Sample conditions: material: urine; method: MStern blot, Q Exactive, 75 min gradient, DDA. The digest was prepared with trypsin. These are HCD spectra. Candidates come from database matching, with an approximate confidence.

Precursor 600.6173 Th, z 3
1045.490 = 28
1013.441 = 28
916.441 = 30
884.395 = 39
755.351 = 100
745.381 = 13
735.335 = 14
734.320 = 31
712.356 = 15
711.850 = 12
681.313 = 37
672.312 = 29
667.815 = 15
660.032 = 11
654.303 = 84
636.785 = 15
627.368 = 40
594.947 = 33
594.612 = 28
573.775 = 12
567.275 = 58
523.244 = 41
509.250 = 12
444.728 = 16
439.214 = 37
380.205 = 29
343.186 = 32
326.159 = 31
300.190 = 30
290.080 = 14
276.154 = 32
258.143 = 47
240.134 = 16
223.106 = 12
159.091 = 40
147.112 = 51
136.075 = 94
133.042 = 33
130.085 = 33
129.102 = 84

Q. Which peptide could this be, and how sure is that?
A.
1. WRKGVC(cam)EETSGAYEK (prob. 99%)

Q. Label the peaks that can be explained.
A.
m/z 147.112: y1
m/z 276.154: y2
m/z 439.214: y3
m/z 567.275: y5
m/z 654.303: y6
m/z 755.351: y7
m/z 884.395: y8
m/z 1013.441: y9
m/z 343.186: b2
m/z 627.368: b5
m/z 916.441: b7
m/z 1045.490: b8
m/z 523.244: b8++
m/z 573.775: b9++
m/z 681.313: b12++
m/z 129.102: y1-H2O
m/z 130.085: y1-NH3
m/z 258.143: y2-H2O
m/z 326.159: b2-NH3
m/z 636.785: b11-H2O++
m/z 672.312: b12-H2O++
m/z 594.612: p-H2O+++
m/z 594.947: p-NH3+++
m/z 290.080: int C(cam)E
m/z 133.042: imm(C(cam))
m/z 136.075: imm(Y)
m/z 159.091: imm(W)

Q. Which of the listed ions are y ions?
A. y1, y2, y3, y5, y6, y7, y8 and y9.

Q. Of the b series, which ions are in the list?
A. b2, b5, b7, b8, b9 and b12.

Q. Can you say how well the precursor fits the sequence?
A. A theoretical m/z of 600.6176 puts the error at -0.4 ppm.